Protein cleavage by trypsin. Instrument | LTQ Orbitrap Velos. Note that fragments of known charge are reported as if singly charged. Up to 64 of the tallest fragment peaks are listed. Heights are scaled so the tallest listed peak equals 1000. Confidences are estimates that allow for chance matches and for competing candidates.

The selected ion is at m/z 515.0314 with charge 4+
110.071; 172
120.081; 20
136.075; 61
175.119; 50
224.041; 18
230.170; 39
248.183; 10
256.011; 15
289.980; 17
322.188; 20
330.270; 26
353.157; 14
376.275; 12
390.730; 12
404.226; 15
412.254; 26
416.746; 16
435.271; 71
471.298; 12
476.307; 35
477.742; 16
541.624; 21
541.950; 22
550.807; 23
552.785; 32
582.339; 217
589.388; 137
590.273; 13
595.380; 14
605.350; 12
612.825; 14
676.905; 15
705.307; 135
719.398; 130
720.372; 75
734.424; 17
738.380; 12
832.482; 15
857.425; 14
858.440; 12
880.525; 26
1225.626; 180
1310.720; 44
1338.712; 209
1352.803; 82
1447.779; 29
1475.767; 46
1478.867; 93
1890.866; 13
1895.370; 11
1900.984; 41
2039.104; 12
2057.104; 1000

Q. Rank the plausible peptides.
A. [+229.1629]-C[+71.0371]GEDYK[+229.1629]LHFIFR - 99%

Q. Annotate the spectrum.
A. 175.12 = y1, 322.19 = y2, 435.27 = y3, 582.34 = y4, 719.40 = y5, 832.48 = y6, 416.75 = y6²⁺, 595.38 = y7²⁺, 1352.80 = y8, 676.91 = y8²⁺, 734.42 = y9²⁺, 705.31 = b4, 1225.63 = b6, 1338.71 = b7, 1475.77 = b8, 541.62 = b9³⁺, 1310.72 = a7, 1447.78 = a8, 2057.10 = parent, 110.07 = imm H, 120.08 = imm F, 136.08 = imm Y, 230.17 = cleaved tag